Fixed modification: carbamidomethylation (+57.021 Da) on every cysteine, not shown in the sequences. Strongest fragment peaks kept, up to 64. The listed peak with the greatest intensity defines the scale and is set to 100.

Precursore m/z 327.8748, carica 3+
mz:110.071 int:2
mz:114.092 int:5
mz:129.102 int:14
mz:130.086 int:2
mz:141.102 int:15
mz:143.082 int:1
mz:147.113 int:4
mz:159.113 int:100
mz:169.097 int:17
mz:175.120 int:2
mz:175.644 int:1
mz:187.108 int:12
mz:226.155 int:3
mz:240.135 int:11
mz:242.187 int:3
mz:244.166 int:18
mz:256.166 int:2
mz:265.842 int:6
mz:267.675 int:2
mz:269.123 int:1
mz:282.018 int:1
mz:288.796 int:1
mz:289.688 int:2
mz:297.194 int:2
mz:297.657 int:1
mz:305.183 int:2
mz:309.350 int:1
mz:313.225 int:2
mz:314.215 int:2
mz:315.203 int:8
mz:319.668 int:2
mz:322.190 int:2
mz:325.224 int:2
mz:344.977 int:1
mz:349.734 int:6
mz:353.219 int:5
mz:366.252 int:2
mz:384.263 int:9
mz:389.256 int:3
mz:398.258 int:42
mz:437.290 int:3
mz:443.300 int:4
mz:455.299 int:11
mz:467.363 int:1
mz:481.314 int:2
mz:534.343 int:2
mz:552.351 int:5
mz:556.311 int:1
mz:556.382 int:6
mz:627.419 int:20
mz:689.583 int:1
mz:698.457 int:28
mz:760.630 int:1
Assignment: SVPAALKAPK, very high, 99%
Monoisotopic mass: 980.6019 Da
Precursor error: +0.7 ppm
Explained intensity: 83%
Protein match: Fibronectin type-III domain-containing protein 3A (FNDC3A, Q9Y2H6)
Location: 1045-1054
Neutral mass: 980.603 Da
Labelled peaks: 147.113 -> y_1, 244.166 -> y_2, 315.203 -> y_3, 443.300 -> y_4, 556.382 -> y_5, 627.419 -> y_6, 314.215 -> y_6++, 698.457 -> y_7, 349.734 -> y_7++, 398.258 -> y_8++, 265.842 -> y_8+++, 187.108 -> b_2, 129.102 -> y_1-H2O, 130.086 -> y_1-NH3, 226.155 -> y_2-H2O, 297.194 -> y_3-H2O, 169.097 -> b_2-H2O, 159.113 -> a_2, 256.166 -> a_3, 143.082 -> int AA, 240.135 -> int PAA, 242.187 -> int LK, 313.225 -> int ALK, 353.219 -> int PAAL, 384.263 -> int AALK, 481.314 -> int PAALK, 552.351 -> int PAALKA

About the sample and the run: Sample source (organism): Homo sapiens. The proteins had been digested by trypsin. MS2 fragmentation method: HCD.